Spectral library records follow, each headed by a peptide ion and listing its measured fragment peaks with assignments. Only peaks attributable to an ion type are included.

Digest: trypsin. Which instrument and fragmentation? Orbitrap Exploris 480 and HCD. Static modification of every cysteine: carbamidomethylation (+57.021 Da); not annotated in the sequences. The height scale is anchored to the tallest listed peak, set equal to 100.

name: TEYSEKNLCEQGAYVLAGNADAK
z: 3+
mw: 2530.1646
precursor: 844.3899
M/Z & I (%) & assignment \\
101.0707 & 20 & Q immonium \\
102.0543 & 11 & E immonium \\
129.1023 & 34 & y(1)-H2O \\
136.0755 & 45 & Y immonium \\
147.1126 & 16 & y(1) \\
200.1373 & 14 & y(2)-H2O \\
203.1019 & 33 & a(2) \\
218.1474 & 12 & y(2) \\
228.1310 & 10 & internal-NL \\
231.0965 & 55 & b(2) \\
394.1531 & 9 & b(3) \\
575.2773 & 55 & y(6) \\
646.3145 & 74 & y(7) \\
720.3054 & 26 & b(12)^2 \\
755.8195 & 15 & b(13)^2 \\
759.3972 & 100 & y(8) \\
858.4633 & 63 & y(9) \\
965.4525 & 16 & b(8) \\
1021.5251 & 54 & y(10) \\
1092.5485 & 11 & y(11) \\
1125.4993 & 16 & b(9) \\
1149.5928 & 27 & y(12) \\
1254.5273 & 10 & b(10) \\
Posterior probability: 90%

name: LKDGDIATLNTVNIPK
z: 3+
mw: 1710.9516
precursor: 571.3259
M/Z & I (%) & assignment \\
129.1023 & 93 & y(1)-H2O \\
147.1128 & 21 & y(1) \\
244.1654 & 100 & y(2) \\
357.2530 & 20 & y(3) \\
398.7126 & 13 & b(8)-H2O^2 \\
441.2592 & 15 & y(8)-NH3^2 \\
471.2924 & 27 & y(4) \\
529.2604 & 24 & b(5) \\
642.3451 & 31 & b(6) \\
671.4085 & 43 & y(6) \\
713.3849 & 38 & b(7) \\
767.4415 & 21 & y(7)-H2O \\
768.4306 & 38 & y(7)-NH3 \\
785.4553 & 98 & y(7) \\
796.4199 & 51 & b(8)-H2O \\
814.4297 & 57 & b(8) \\
881.5110 & 13 & y(8)-NH3 \\
898.5380 & 23 & y(8) \\
999.5900 & 14 & y(9) \\
Posterior probability: 99%

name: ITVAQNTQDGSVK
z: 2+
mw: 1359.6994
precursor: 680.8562
M/Z & I (%) & assignment \\
101.0709 & 7 & Q immonium \\
129.1025 & 6 & y(1)-H2O \\
130.0858 & 5 & y(1)-NH3 \\
143.1179 & 5 & internal-VA-CO \\
147.1126 & 12 & y(1) \\
171.1124 & 9 & internal-VA \\
173.1282 & 16 & internal-TV-CO \\
187.1438 & 33 & a(2) \\
197.1281 & 47 & b(2)-H2O \\
200.1017 & 9 & internal-AQ \\
201.1226 & 13 & internal-TV \\
215.1384 & 54 & b(2) \\
246.1810 & 5 & y(2) \\
272.1601 & 8 & internal-TVA \\
296.1964 & 65 & b(3)-H2O \\
299.1714 & 6 & internal-VAQ \\
314.2081 & 12 & b(3) \\
357.2499 & 5 & a(4) \\
385.2441 & 15 & b(4) \\
390.2344 & 16 & y(4) \\
400.2188 & 5 & internal-TVAQ \\
479.7314 & 4 & y(9)-H2O^2 \\
480.2265 & 4 & y(9)-NH3^2 \\
488.7352 & 5 & y(9)^2 \\
495.2897 & 3 & b(5)-H2O \\
505.2606 & 12 & y(5) \\
513.3052 & 4 & b(5) \\
515.7442 & 7 & y(10)-NH3^2 \\
524.2528 & 3 & y(10)^2 \\
565.2767 & 5 & y(11)-NH3^2 \\
573.7839 & 3 & y(11)^2 \\
624.3073 & 3 & y(12)^2 \\
633.3199 & 11 & y(6) \\
734.3660 & 23 & y(7) \\
830.4002 & 5 & y(8)-H2O \\
831.3874 & 9 & y(8)-NH3 \\
848.4077 & 63 & y(8) \\
958.4575 & 6 & y(9)-H2O \\
959.4376 & 31 & y(9)-NH3 \\
976.4674 & 53 & y(9) \\
1029.4922 & 5 & y(10)-H2O \\
1030.4821 & 10 & y(10)-NH3 \\
1047.5044 & 100 & y(10) \\
1129.5547 & 7 & y(11)-NH3 \\
1146.5739 & 52 & y(11) \\
1247.6169 & 11 & y(12) \\
Posterior probability: 99%

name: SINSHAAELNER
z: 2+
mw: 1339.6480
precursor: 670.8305
M/Z & I (%) & assignment \\
110.0708 & 22 & H immonium \\
112.0864 & 6 & R-NH3 immonium \\
173.1281 & 72 & a(2) \\
174.0855 & 7 & internal-NS-CO \\
175.1185 & 34 & y(1) \\
201.1222 & 30 & b(2) \\
202.0806 & 9 & internal-NS \\
209.1021 & 8 & internal-HA \\
225.0967 & 18 & internal-SH \\
315.1633 & 16 & b(3) \\
357.1724 & 7 & internal-ELN \\
402.1912 & 7 & b(4) \\
418.2000 & 10 & y(3) \\
470.2296 & 11 & y(8)^2 \\
511.2597 & 24 & a(5) \\
513.7470 & 9 & y(9)^2 \\
521.2393 & 8 & b(5)-H2O \\
531.2833 & 19 & y(4) \\
539.2557 & 24 & b(5) \\
570.7733 & 35 & y(10)^2 \\
592.2869 & 6 & b(6)-H2O \\
610.2882 & 19 & b(6) \\
660.3243 & 19 & y(5) \\
661.8121 & 12 & precursor-H2O^2 \\
662.3203 & 14 & precursor-NH3^2 \\
731.3688 & 56 & y(6) \\
802.4036 & 100 & y(7) \\
810.3710 & 11 & b(8) \\
939.4653 & 36 & y(8) \\
1026.4907 & 26 & y(9) \\
1140.5380 & 28 & y(10) \\
Posterior probability: 99%